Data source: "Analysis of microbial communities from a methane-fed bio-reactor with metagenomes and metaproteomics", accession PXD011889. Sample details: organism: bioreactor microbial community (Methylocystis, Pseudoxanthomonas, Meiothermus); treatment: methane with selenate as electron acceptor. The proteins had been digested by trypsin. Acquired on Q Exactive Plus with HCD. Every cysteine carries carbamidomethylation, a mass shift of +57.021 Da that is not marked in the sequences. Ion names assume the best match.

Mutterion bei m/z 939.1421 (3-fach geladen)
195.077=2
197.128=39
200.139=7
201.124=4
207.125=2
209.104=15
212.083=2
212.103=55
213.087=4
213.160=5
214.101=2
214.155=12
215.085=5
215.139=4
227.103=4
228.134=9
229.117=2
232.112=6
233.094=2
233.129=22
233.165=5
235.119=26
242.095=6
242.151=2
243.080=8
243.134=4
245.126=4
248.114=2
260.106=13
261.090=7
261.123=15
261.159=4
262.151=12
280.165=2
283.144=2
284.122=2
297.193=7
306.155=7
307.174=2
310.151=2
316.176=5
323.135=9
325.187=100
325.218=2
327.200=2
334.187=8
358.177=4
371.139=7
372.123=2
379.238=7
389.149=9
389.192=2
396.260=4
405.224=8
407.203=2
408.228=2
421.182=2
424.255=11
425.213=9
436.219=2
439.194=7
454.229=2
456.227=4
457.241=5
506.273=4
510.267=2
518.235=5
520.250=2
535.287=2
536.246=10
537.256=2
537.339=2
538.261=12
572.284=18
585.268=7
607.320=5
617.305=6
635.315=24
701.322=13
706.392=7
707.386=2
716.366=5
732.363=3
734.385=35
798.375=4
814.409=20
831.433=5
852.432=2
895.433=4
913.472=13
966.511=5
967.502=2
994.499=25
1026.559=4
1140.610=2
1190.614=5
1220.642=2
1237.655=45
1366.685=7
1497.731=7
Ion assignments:
internal PVQ 325.187
y10 1237.655
b2 197.128
b7 734.385
b9 994.499
b6 635.315
y6 814.409
y4 572.284
y7 913.472
y5 701.322
y2 262.151
internal PNLV 424.255
internal PHATE 536.246
y3 425.213
internal QME 389.149
b3 334.187
b4 405.224
internal PVQME 585.268
y12 1497.731
internal QME-H2O 371.139
a7 706.392
internal HATE 439.194
y11 1366.685
internal PHA 306.155
b6-H2O 617.305
b3-H2O 316.176
y7^2+ 457.241
b11 1190.614
a6 607.320
b7-H2O 716.366
b8 831.433
b16^2+ 895.433
b5 506.273
y8 1026.559
internal PVQM 456.227
y2-NH3 245.126
internal PYP 358.177
internal NLV 327.200
y3-H2O 407.203
y9 1140.610
y10-NH3 1220.642
internal PNLVI 537.339
internal HAT 310.151
internal EPNL 454.229
Ranking:
  VPHATEVPYPVQMEPNLVIEFYSR [very strong, 99%]
PTMs: none; Bonds covered: 20 of 23; Precursor neutral mass: 2814.404 Da; Order taken from the database: V1-P2, P10-V11, S23-R24